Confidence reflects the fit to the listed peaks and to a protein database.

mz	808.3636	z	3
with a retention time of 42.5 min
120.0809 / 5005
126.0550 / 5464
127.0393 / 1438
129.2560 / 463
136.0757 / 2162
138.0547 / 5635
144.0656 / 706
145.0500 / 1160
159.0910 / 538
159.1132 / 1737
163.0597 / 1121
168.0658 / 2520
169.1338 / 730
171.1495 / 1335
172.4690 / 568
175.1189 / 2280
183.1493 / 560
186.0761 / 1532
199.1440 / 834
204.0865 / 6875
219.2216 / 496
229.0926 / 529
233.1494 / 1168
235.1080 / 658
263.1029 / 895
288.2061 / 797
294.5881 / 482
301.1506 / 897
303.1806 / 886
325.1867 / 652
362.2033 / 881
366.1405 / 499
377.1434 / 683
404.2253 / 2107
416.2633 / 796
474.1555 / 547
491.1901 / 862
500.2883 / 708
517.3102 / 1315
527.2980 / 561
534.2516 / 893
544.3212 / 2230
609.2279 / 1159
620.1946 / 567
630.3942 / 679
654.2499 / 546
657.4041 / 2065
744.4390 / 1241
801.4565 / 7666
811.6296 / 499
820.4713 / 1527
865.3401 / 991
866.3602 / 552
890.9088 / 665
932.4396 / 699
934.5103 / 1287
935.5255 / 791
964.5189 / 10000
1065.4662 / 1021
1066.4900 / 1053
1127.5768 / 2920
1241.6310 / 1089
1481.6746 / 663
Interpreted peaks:
- imm. Y, 136.0757
- imm. W, 159.0910
- a2, 159.1132
- y1, 175.1189
- y2, 288.2061
- b3, 301.1506
- y3, 416.2633
- y4-17, 527.2980
- y4, 544.3212
- y5, 657.4041
- y6, 820.4713
- y7, 934.5103
Assignment: SVNWEDEGEEADQNYIQQIR
Confidence: probable
PTMs: none
Elemental formula: C102H151N29O40
Calculated monoisotopic mass: 2422.0673 Da
Explained intensity: 17%
Bond coverage: 8 of 19
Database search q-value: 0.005
Source protein: Berberine bridge enzyme-like 21 (OLEA9_A087760, A0A8S0TPM4)
Residues: 427-446
Measured neutral mass: 2422.069 Da
Termini: one end was not made by the enzyme

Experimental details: The material is from Olea europaea subsp. europaea. Conditions of this sample: strain: cultivar Galega vulgar, embryogenic line; material: conditioned culture medium (secretome). Cleaved with trypsin. The instrument in this experiment was Orbitrap Exploris 240.